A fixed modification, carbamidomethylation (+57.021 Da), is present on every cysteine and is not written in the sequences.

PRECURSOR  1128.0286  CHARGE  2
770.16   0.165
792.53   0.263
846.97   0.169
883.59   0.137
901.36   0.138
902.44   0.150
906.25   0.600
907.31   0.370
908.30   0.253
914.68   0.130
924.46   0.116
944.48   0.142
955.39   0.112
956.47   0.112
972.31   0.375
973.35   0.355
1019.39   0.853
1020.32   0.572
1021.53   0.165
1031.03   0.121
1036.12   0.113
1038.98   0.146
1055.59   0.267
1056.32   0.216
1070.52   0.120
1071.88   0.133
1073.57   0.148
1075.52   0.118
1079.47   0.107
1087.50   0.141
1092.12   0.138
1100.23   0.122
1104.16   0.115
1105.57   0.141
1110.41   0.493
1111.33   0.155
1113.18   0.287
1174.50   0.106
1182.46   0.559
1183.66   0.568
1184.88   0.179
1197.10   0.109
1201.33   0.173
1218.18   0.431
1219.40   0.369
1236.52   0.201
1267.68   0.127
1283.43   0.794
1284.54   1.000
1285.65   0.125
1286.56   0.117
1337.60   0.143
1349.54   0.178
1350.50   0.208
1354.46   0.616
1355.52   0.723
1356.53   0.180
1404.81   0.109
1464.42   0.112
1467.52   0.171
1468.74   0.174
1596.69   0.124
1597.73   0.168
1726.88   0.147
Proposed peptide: EGDDIEELATYINGQTDMIK
How sure: 0.90
PTMs: none
Precursor mass error: +5.1 ppm
Cleavages seen: 8 of 19
Species: Vibrio cholerae
Order not shown by the fragments: E1-E6, G14-K20
What each peak is: 1019.39 y9, 1283.43 y11, 1354.46 y12, 906.25 y8, 1020.32 y9 13C, 1182.46 y10, 972.31 b9, 907.31 y8 13C, 792.53 y7, 1236.52 b11, 1349.54 b12, 1467.52 y13, 770.16 b7-H2O, 901.36 b8, 1596.69 y14

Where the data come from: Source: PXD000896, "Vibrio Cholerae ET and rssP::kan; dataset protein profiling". This sample is of Vibrio cholerae origin. Protease: trypsin. Mass spectrometer: LTQ Orbitrap Velos. Fragment masses are of low resolution, good to about 0.5 m/z.